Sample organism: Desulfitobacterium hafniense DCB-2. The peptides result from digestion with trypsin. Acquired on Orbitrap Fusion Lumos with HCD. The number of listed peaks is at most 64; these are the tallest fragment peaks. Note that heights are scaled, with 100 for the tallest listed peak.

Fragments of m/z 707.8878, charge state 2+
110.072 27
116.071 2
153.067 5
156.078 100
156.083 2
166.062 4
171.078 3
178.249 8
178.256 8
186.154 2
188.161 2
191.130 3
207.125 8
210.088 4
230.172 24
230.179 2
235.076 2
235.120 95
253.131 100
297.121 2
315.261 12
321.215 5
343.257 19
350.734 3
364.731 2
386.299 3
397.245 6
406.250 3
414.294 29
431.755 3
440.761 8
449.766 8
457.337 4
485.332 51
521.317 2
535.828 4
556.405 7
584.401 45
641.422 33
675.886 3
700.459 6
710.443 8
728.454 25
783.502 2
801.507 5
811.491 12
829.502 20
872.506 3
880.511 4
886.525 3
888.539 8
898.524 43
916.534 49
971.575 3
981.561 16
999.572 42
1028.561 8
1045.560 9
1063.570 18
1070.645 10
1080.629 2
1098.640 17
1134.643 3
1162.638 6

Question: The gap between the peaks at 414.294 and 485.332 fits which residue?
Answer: The gap comes to 71.038. The residue that fits is alanine (A), residue mass 71.037.

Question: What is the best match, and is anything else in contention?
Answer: (tmt)-LAAVGSTSM(ox)VPH, probability 0.99

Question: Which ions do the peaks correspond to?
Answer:
  156.078 y_1
  253.131 y_2
  235.120 y_2-H2O
  485.332 b_3
  916.534 b_8
  584.401 b_4
  898.524 b_8-H2O
  999.572 b_9-CH4SO
  641.422 b_5
  414.294 b_2
  110.072 imm H
  728.454 b_6
  230.172 intact tag
  829.502 b_7
  343.257 b_1
  1063.570 b_9
  1098.640 b_10-CH4SO
  811.491 b_7-H2O
  315.261 a_1
  1045.560 b_9-H2O
  710.443 b_6-H2O
  888.539 a_8
  556.405 a_4
  700.459 a_6
  1162.638 b_10
  801.507 a_7
  457.337 a_3
  386.299 a_2
  675.886 p-CH4SO²⁺
  1134.643 a_10
  235.076 internal SM(ox)

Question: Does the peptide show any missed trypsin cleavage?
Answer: Missed sites: 0.

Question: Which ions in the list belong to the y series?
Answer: y1 and y2.